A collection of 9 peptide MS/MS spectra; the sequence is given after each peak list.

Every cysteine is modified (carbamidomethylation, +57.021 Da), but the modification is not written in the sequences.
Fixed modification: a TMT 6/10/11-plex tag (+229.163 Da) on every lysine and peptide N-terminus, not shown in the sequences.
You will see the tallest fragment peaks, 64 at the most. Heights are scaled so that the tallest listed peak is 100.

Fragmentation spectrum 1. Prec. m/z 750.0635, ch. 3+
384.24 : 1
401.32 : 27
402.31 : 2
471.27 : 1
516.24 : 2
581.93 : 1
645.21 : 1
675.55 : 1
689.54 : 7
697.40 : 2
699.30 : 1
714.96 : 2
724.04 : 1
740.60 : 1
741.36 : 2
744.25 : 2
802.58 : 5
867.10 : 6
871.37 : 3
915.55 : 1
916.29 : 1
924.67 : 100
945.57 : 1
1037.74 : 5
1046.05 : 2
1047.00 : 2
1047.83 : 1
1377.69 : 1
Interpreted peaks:
b15²⁺	924.67
y3	401.32
b11²⁺	689.54
b14²⁺	867.10
b13²⁺	802.58
b17²⁺	1037.74
y7	871.37
Assignment: EALRPIGPVSQPEEDPER (prob. 90%)
Modifications: only the fixed ones | Protein: Zinc finger protein 512B (Zfp512b, B7ZCR6) | Location: 377-394

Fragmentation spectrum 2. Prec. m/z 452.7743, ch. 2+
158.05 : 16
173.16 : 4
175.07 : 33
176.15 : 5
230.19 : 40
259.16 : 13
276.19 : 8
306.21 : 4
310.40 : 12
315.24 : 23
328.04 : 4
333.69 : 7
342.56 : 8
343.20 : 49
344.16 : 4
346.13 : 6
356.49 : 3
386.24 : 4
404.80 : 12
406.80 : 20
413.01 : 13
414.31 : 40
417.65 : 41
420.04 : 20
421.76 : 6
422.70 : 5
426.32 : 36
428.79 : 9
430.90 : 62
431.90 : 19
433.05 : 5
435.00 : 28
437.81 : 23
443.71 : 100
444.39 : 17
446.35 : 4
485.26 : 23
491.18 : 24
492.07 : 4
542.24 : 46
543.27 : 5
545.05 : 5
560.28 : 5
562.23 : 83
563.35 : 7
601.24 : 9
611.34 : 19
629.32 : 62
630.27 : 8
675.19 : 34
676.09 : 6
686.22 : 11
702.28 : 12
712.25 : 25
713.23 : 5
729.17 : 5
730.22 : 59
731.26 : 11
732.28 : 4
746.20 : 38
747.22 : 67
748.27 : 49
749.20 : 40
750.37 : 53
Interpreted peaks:
precursor-H2O²⁺	443.71
y6	562.23
b5	629.32
b6	730.22
b1	343.20
b4	542.24
b2	414.31
y1	175.07
y5	491.18
a1	315.24
b3	485.26
y4	420.04
b5-H2O	611.34
y1-NH3	158.05
y2-NH3	259.16
b6 isotope	731.26
b5 isotope	630.27
y2	276.19
y6 isotope	563.35
y3-NH3	346.13
b4 isotope	543.27
a2	386.24
y5 isotope	492.07
Assignment: LAAGSTR (prob. 99%)
Modifications: only the fixed ones | Protein: Pyruvate dehydrogenase phosphatase regulatory subunit, mitochondrial (Pdpr, Q7TSQ8) | Location: 76-82

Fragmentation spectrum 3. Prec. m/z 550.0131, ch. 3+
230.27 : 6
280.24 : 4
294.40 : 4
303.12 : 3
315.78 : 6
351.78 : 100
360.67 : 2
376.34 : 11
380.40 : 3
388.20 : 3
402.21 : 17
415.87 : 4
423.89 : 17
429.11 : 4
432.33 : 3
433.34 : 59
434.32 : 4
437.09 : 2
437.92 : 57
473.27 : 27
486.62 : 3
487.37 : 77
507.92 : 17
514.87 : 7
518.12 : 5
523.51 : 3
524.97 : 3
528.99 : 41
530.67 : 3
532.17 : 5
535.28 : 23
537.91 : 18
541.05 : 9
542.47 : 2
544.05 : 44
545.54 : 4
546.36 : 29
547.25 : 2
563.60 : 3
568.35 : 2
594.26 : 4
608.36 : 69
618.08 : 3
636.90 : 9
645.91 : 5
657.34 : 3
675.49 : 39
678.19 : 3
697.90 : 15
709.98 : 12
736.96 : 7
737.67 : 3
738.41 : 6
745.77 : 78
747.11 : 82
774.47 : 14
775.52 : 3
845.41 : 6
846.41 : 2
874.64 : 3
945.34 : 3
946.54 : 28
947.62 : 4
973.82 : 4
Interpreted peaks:
b2²⁺	351.78
b5²⁺	487.37
b7²⁺	608.36
y2	433.34
b4²⁺	437.92
precursor-H2O³⁺	544.05
y4	675.49
y3	546.36
y7	946.54
b3²⁺	402.21
y5	774.47
y1	376.34
b8²⁺	636.90
y7 isotope	947.62
y2 isotope	434.32
b4	874.64
y3 isotope	547.25
Assignment: KDTAVELGK (prob. 99%)
Modifications: only the fixed ones | Protein: Microtubule-associated protein 1A (Map1a, Q9QYR6) | Location: 1403-1411

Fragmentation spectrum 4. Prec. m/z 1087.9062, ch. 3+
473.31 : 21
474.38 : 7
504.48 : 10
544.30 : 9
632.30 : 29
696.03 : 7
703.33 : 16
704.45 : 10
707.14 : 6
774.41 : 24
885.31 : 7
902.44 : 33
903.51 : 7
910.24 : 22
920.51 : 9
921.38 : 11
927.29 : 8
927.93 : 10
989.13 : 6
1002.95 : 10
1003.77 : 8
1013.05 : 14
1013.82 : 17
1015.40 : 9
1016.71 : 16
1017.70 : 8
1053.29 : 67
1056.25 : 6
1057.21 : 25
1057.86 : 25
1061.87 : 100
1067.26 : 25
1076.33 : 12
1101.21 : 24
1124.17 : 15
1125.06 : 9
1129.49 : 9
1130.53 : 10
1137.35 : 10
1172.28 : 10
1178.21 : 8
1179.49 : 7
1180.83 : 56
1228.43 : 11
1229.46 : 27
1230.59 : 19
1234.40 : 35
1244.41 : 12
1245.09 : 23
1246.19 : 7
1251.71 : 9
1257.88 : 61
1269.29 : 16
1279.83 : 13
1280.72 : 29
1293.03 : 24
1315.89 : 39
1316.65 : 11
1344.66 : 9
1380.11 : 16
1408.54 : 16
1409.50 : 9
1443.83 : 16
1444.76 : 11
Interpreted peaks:
y10	1257.88
b18²⁺	1180.83
b21²⁺	1315.89
y7	902.44
y4	632.30
b16²⁺	1067.26
y6	774.41
b19²⁺	1245.09
b14²⁺	910.24
y11 or b24²⁺	1443.83
b23²⁺	1380.11
y5	703.33
b10	1408.54
b17²⁺	1124.17
y15²⁺	927.93
b15²⁺	1002.95
b22²⁺	1344.66
y9	1129.49
b10 isotope	1409.50
y7 isotope	903.51
Assignment: THPEWQVATEPIAEWQNIQAAGAQK (prob. 99%)
Modifications: only the fixed ones | Protein: Deoxyguanosine kinase, mitochondrial (Dguok, Q9QX60) | Location: 61-85

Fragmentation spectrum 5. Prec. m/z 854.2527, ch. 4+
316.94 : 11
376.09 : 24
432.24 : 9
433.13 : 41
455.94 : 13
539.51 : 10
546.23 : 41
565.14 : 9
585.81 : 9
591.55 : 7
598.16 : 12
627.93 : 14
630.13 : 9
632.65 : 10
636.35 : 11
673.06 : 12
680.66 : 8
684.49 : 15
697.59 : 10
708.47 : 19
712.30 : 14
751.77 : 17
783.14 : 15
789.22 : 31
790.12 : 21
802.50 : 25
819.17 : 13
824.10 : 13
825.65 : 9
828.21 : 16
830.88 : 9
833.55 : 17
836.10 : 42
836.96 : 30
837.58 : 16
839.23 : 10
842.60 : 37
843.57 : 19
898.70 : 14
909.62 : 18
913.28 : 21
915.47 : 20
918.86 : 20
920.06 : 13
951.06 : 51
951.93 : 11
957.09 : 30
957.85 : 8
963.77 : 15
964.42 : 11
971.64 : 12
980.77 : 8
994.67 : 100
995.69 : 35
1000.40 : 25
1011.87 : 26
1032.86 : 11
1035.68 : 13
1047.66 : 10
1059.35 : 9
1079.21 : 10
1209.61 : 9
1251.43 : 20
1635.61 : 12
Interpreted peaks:
y2	433.13
y3	546.23
y1	376.09
y16²⁺	915.47
b13²⁺	963.77
b4²⁺	455.94
b15²⁺	1035.68
y11²⁺	673.06
y8	1047.66
y18²⁺	1059.35
Assignment: KLPLTTLAQCLVEGSAILGDDTLLGK (prob. 90%)
Modifications: only the fixed ones | Protein: Rho GTPase-activating protein 44 (Arhgap44, Q5SSM3) | Location: 68-93

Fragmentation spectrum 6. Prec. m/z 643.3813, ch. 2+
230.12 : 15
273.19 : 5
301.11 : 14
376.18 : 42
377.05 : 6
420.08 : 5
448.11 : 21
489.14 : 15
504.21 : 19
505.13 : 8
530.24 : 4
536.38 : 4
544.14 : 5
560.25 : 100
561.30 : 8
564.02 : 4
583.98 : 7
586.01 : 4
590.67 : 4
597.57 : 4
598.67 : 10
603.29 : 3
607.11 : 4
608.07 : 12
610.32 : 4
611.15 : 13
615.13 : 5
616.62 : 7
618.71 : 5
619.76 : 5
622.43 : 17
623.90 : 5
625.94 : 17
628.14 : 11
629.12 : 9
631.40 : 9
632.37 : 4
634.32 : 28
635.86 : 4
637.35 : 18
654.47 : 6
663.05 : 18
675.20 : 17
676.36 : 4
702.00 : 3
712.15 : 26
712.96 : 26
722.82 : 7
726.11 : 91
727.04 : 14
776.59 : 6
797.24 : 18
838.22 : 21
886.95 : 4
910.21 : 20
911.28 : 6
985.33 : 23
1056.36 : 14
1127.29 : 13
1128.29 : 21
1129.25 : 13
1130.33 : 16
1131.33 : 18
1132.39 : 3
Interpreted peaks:
y3	560.25
b4	726.11
y1	376.18
precursor-H2O²⁺	634.32
y6	985.33
y5	838.22
b2	448.11
b6	910.21
b5	797.24
y4	675.20
y2	489.14
b4 isotope	727.04
b1	301.11
b3	611.15
y3 isotope	561.30
y1 isotope	377.05
b6 isotope	911.28
a1	273.19
a2	420.08
y4 isotope	676.36
Assignment: AFYDAIK (prob. 95%)
Modifications: only the fixed ones | Protein: Gamma-aminobutyric acid type B receptor subunit 2 (Gabbr2, Q80T41) | Location: 115-121

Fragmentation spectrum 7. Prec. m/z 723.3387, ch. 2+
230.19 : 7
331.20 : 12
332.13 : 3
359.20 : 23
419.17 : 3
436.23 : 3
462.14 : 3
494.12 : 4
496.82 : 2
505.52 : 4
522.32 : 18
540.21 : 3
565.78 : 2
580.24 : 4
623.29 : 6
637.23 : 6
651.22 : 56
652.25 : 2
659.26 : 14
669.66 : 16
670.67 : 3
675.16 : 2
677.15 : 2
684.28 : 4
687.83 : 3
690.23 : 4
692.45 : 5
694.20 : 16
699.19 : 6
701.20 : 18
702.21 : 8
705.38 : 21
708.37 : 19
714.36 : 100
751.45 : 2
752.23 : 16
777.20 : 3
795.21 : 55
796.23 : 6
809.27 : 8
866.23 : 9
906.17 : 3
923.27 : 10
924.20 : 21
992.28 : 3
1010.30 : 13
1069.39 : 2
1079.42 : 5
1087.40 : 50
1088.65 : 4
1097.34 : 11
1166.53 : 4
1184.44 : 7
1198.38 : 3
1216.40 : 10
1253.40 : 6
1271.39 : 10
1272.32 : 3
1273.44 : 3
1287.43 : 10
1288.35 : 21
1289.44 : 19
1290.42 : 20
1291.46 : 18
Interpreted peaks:
precursor-H2O²⁺	714.36
b3	651.22
y9	795.21
y11	1087.40
b1	359.20
y10	924.20
b2	522.32
y8	694.20
b4	752.23
b8	1010.30
a1	331.20
b9	1097.34
b11	1271.39
b7	923.27
b6	866.23
b5	809.27
b10	1184.44
a3	623.29
y7	637.23
b11-H2O	1253.40
y9 isotope	796.23
b9-H2O	1079.42
y6	580.24
b10-H2O	1166.53
a2	494.12
y9-H2O	777.20
y10-H2O	906.17
y4	436.23
b11 isotope	1272.32
b8-H2O	992.28
y8-NH3	677.15
b3 isotope	652.25
Assignment: EYETGGGSSSSR (prob. 99%)
Modifications: only the fixed ones | Protein: RNA-binding protein 15 (Rbm15, Q0VBL3) | Location: 110-121

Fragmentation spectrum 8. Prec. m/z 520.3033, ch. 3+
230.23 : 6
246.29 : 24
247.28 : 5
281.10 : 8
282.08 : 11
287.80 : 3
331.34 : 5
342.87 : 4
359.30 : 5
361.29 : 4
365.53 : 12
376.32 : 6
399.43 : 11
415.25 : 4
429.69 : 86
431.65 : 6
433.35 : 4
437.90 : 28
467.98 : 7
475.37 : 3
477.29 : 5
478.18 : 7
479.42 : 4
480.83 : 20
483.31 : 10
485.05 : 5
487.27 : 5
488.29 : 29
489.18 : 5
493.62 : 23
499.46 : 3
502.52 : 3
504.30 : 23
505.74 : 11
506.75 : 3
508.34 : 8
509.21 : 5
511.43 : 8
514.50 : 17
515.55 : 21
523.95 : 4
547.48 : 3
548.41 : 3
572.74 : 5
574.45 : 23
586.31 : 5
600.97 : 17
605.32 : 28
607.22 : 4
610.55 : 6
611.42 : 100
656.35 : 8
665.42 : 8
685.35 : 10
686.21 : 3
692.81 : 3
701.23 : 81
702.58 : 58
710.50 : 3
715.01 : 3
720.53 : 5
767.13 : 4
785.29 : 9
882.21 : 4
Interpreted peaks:
y5²⁺ or b5²⁺	429.69
b4	701.23
y4	702.58
b6²⁺	493.62
y3	574.45
precursor-H2O³⁺	514.50
y8²⁺	600.97
y1	376.32
a1	331.34
y2	477.29
b3	586.31
Assignment: EQVDRQPTK (prob. 99%)
Modifications: only the fixed ones | Protein: RIKEN cDNA 2410002F23 gene (2410002F23Rik, Q3TE80) | Location: 231-239

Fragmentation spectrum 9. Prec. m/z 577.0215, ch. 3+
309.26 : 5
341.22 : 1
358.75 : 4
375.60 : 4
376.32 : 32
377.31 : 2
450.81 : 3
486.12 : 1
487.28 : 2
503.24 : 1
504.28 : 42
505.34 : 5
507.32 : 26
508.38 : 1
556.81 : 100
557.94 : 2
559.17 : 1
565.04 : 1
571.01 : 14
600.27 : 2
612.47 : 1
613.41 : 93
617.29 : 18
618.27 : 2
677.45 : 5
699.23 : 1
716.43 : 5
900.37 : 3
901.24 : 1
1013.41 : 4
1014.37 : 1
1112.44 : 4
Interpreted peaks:
b8²⁺	556.81
b9²⁺	613.41
y2	504.28
y1	376.32
b7²⁺	507.32
y3	617.29
precursor-H2O³⁺	571.01
b10²⁺	677.45
y4	716.43
y2 isotope	505.34
y3²⁺	309.26
b7	1013.41
b8	1112.44
y4²⁺	358.75
b6	900.37
b6²⁺	450.81
y3 isotope	618.27
y3-NH3	600.27
y2-NH3	487.28
b7 isotope	1014.37
b6 isotope	901.24
Assignment: TTPELEIVLQK (prob. 99%)
Modifications: only the fixed ones | Protein: Elongator complex protein 1 (Elp1, Q7TT37) | Location: 848-858

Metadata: The sample derives from Mus musculus. Protein digestion was performed with trypsin. Fragmentation method: CID. Fragment masses are of low resolution, good to about 0.5 m/z.